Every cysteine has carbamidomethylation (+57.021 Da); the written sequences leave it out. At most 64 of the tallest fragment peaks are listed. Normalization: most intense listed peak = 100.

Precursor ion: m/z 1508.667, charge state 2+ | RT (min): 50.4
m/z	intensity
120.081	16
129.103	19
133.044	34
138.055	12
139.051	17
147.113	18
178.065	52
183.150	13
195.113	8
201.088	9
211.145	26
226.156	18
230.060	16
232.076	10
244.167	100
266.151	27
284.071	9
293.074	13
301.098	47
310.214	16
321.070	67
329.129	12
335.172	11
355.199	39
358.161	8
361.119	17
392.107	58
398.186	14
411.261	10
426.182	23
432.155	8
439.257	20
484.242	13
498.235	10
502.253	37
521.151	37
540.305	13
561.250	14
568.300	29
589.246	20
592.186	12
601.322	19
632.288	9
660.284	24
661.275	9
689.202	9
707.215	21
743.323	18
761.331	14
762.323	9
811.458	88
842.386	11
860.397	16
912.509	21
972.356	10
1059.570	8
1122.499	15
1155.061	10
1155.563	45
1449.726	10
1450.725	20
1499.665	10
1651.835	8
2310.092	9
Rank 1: CCAEADPPACYATVFDQ[Deamidated]FTPLVEEPK
Conf.: medium, 75%
Could also be: CCAEADPPACYATVFDQFTPLVEEPK isolated at M+1 (very low, 20%)
A deamidated peptide is hard to tell from a heavier isotope of the unmodified one.
Taxon: Equus caballus; Neutral mass: 3015.319 Da
Peak assignments, assuming the first: 120.081 -> immonium F; 129.103 -> y1-H2O; 133.044 -> a1; 147.113 -> y1; 183.150 -> PL-CO internal; 195.113 -> PP internal; 201.088 -> AE internal; 211.145 -> PL internal; 226.156 -> y2-H2O; 232.076 -> CA internal; 244.167 -> y2; 266.151 -> PPA internal; 293.074 -> a2; 310.214 -> PLV internal; 321.070 -> b2; 329.129 -> PAC internal; 355.199 -> y3-H2O; 358.161 -> VEE internal; 361.119 -> CAE internal; 392.107 -> b3; 411.261 -> TPLV internal; 426.182 -> PPAC internal; 432.155 -> CAEA internal; 439.257 -> PLVE internal; 484.242 -> y4-H2O; 502.253 -> y4; 521.151 -> b4; 568.300 -> PLVEE internal; 589.246 -> PPACY internal; 592.186 -> b5; 601.322 -> y5; 660.284 -> PPACYA internal; 689.202 -> b6-H2O; 707.215 -> b6; 811.458 -> y7; 912.509 -> y8; 972.356 -> b9; 1059.570 -> y9; 1155.563 -> y20++; 1450.725 -> y12; 1499.665 -> parent-H2O++; 2310.092 -> y20

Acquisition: The origin of the sample is Equus caballus. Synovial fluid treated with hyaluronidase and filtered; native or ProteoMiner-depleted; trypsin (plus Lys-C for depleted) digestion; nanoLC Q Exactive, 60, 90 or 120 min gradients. Experimental condition: material: synovial fluid; extract: native (no depletion). Protease used: trypsin. The experiment used Q Exactive as its mass spectrometer.